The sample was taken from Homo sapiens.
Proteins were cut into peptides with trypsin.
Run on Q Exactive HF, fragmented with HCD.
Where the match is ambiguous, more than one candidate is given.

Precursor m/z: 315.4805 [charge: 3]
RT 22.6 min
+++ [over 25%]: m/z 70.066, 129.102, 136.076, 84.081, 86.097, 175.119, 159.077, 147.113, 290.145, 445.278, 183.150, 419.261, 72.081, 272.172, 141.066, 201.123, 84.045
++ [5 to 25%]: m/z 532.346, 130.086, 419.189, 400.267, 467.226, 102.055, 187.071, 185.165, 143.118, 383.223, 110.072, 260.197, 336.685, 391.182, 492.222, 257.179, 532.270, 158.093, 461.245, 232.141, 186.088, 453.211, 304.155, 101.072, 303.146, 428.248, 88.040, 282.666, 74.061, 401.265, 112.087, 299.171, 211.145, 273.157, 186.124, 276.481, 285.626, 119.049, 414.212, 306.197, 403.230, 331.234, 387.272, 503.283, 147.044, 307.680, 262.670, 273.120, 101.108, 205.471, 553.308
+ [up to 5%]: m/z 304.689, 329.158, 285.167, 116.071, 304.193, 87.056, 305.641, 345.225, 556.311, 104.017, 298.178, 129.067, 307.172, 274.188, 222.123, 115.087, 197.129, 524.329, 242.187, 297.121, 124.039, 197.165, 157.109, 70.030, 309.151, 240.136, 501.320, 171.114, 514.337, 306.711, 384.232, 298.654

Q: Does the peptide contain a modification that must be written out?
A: The answer is no.

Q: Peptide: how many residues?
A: 7 residues.

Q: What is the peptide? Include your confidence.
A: YRGDYDR
Assignment confidence: fairly confident
Not ruled out: none found

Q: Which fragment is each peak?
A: {"88.040": "imm(D)", "112.087": "imm(R-NH3)", "136.076": "imm(Y)", "157.109": "y1-H2O+", "158.093": "y1-NH3+", "175.119": "y1+", "273.120": "y2-NH3+", "290.145": "y2+", "303.146": "b2-NH3+", "391.182": "y6++", "453.211": "y3+", "492.222": "b4+"}

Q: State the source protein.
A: Heterogeneous nuclear ribonucleoprotein U-like protein 2 (HNRNPUL2, Q1KMD3), residues 694 to 700.

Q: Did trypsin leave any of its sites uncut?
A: After R2; 1 in total.